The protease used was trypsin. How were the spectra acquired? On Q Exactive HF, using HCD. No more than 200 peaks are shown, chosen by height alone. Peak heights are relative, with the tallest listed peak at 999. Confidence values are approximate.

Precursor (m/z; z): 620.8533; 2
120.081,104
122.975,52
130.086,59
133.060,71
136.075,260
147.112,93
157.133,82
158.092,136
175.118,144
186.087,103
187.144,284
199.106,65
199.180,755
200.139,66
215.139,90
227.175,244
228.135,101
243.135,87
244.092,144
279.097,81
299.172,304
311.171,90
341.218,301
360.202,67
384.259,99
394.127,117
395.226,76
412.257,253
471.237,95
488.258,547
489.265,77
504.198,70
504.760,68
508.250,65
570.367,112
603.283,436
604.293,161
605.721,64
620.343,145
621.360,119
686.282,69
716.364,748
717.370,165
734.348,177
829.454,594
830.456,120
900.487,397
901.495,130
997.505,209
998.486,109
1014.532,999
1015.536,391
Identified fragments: 1014.532 [y(9)] | 199.180 [a(2)] | 716.364 [y(6)] | 829.454 [y(7)] | 488.258 [y(4)] | 603.283 [y(5)] | 900.487 [y(8)] | 1015.536 [y(9) isotope] | 299.172 [int INA] | 341.218 [b(3)] | 412.257 [b(4)] | 227.175 [b(2)] | 997.505 [y(9)-NH3] | 717.370 [y(6) isotope] | 244.092 [int DQ] | 175.118 [y(1)] | 158.092 [y(1)-NH3] | 901.495 [y(8) isotope] | 830.456 [y(7) isotope] | 186.087 [int NA] | 228.135 [int IN] | 384.259 [a(4)] | 471.237 [y(4)-NH3] | 489.265 [y(4) isotope] | 395.226 [b(4)-NH3] | 360.202 [y(3)] | 200.139 [int IN-CO]
What it could be:
- IINALIDQANR	0.50
- IINALLDQANR	0.50
The sequence fits with Ile and with Leu.
Neutral mass: 1239.692 Da